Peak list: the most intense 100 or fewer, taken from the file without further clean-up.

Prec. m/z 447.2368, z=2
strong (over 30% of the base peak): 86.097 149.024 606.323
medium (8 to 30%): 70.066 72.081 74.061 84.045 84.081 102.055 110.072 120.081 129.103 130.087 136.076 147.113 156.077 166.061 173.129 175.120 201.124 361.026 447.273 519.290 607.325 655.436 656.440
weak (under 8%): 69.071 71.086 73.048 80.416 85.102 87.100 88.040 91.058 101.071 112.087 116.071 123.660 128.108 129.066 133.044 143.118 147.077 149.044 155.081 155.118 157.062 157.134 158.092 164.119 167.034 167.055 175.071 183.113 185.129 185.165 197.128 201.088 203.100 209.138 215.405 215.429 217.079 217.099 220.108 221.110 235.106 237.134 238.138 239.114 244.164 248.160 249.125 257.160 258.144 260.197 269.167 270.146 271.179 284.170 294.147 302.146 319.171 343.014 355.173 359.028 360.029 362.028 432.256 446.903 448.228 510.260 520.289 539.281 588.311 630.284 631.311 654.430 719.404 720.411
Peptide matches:
1. SSISSISGR: near certain
Modifications: none | Calculated monoisotopic mass: 892.4614 Da | Error: -2.6 ppm | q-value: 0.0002 | Taxon: Homo sapiens | Neutral mass: 892.459 Da | Residues the ladder does not order: S7-G8
Matched peaks: 86.10 = imm L/I, 87.10 = imm L/I M+1, 112.09 = imm R-17, 147.08 = a2, 157.06 = b2-18, 158.09 = y1-17, 175.07 = b2, 175.12 = y1, 258.14 = internal ISG, 270.15 = b3-18, 302.15 = y3-17, 319.17 = y3, 432.26 = y4, 519.29 = y5, 520.29 = y5 M+1, 588.31 = y6-18, 606.32 = y6, 607.33 = y6 M+1, 719.40 = y7, 720.41 = y7 M+1

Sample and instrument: The sample comes from Homo sapiens. Digest: trypsin. Acquisition details: instrument Q Exactive HF, fragmentation HCD.